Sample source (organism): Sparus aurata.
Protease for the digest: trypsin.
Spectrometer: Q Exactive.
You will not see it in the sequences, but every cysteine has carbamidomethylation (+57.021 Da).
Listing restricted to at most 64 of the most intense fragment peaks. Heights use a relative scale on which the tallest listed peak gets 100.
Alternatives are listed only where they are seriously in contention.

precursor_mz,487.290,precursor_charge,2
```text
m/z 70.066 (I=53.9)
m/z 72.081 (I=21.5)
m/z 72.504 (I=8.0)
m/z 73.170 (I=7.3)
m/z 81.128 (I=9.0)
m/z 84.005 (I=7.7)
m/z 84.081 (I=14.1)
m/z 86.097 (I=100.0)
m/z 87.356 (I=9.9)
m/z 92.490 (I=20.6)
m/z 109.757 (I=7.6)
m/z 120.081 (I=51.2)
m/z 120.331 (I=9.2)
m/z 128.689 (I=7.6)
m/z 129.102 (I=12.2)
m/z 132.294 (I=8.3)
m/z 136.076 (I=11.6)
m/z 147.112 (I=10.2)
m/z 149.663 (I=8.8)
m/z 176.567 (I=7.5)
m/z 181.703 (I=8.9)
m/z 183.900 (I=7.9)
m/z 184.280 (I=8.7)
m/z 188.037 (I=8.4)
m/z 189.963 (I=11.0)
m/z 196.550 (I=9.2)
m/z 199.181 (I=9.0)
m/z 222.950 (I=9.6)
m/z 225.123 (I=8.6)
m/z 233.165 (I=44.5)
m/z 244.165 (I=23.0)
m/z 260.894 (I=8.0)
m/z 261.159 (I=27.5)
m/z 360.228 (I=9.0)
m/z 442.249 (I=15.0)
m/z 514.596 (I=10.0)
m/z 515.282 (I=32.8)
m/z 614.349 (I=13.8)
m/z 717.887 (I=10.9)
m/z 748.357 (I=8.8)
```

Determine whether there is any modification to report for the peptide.
No modifications to list.

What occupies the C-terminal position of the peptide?
Lysine, K.

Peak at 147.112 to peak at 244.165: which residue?
The gap amounts to 97.053; the matching residue is proline (P) at residue mass 97.053.

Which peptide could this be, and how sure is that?
LFVVPSSPK, probability 0.99

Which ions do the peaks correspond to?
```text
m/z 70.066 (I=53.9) P immonium
m/z 72.081 (I=21.5) V immonium
m/z 72.504 (I=8.0) unassigned
m/z 73.170 (I=7.3) unassigned
m/z 81.128 (I=9.0) unassigned
m/z 84.005 (I=7.7) unassigned
m/z 84.081 (I=14.1) K-17 immonium
m/z 86.097 (I=100.0) L/I immonium
m/z 87.356 (I=9.9) unassigned
m/z 92.490 (I=20.6) unassigned
m/z 109.757 (I=7.6) unassigned
m/z 120.081 (I=51.2) F immonium
m/z 120.331 (I=9.2) unassigned
m/z 128.689 (I=7.6) unassigned
m/z 129.102 (I=12.2) y(1)-18
m/z 132.294 (I=8.3) unassigned
m/z 136.076 (I=11.6) unassigned
m/z 147.112 (I=10.2) y(1)
m/z 149.663 (I=8.8) unassigned
m/z 176.567 (I=7.5) unassigned
m/z 181.703 (I=8.9) unassigned
m/z 183.900 (I=7.9) unassigned
m/z 184.280 (I=8.7) unassigned
m/z 188.037 (I=8.4) unassigned
m/z 189.963 (I=11.0) unassigned
m/z 196.550 (I=9.2) unassigned
m/z 199.181 (I=9.0) unassigned
m/z 222.950 (I=9.6) unassigned
m/z 225.123 (I=8.6) unassigned
m/z 233.165 (I=44.5) a(2)
m/z 244.165 (I=23.0) y(2)
m/z 260.894 (I=8.0) unassigned
m/z 261.159 (I=27.5) b(2)
m/z 360.228 (I=9.0) b(3)
m/z 442.249 (I=15.0) unassigned
m/z 514.596 (I=10.0) unassigned
m/z 515.282 (I=32.8) y(5)
m/z 614.349 (I=13.8) y(6)
m/z 717.887 (I=10.9) unassigned
m/z 748.357 (I=8.8) unassigned
```

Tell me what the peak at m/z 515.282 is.
m/z 515.282 is y(5): the last 5 residues (PSSPK), charge 1+.

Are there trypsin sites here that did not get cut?
Zero.